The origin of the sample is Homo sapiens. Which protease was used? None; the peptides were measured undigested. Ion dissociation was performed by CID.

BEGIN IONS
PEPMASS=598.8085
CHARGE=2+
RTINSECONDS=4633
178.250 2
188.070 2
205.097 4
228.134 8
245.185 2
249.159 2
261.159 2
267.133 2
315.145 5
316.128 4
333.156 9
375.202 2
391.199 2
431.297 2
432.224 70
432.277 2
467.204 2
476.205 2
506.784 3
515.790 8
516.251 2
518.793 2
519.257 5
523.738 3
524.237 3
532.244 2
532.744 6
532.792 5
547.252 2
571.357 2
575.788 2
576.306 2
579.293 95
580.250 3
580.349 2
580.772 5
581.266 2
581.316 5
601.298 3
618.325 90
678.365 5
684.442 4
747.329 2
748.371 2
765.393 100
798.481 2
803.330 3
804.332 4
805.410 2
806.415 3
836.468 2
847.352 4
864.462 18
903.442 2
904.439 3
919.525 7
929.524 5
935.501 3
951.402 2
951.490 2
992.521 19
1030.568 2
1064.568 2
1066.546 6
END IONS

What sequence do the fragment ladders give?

In neutral form, the 2+ precursor at m/z 598.8085 has a mass of 1195.602 Da.

The y series goes from the C-terminus, and its starting value is water plus a proton (19.018):
y1 205.097: +186.079 = W
y2 333.156: +128.059 = Q
y3 432.224: +99.068 = V
y4 579.293: +147.069 = F
y5 678.365: +99.072 = V
y6 806.415: +128.050 = Q
Whole peptide (MH+) minus the last y ion: 390.19 = a gap of unknown composition

The b series is read from the N-terminus and starts from a proton (1.007):
b? 391.199: +390.192 = a gap of unknown composition
b? 519.257: +128.058 = Q
b? 618.325: +99.068 = V
b? 765.393: +147.068 = F
b? 864.462: +99.069 = V
b? 992.521: +128.059 = Q
Remainder from the last b ion to MH+ minus water: 186.08 = W

From these steps alone: {390.192}QVFVQW.

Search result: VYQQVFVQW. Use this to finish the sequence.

- VYQ: calculated 390.190, observed 390.192
Whole peptide: calculated 1195.603 Da, measured 1195.602.

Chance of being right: 0.99
Labelled peaks:
765.39	b6
579.29	y4
618.33	b5
432.22	y3
992.52	b8
864.46	b7
333.16	y2
228.13	int. QV
678.37	y5
315.15	y2-H2O
519.26	b4
205.10	y1
316.13	y2-NH3
601.30	b5-NH3
806.42	y6
748.37	b6-NH3
391.20	b3
375.20	int. QVF
836.47	a7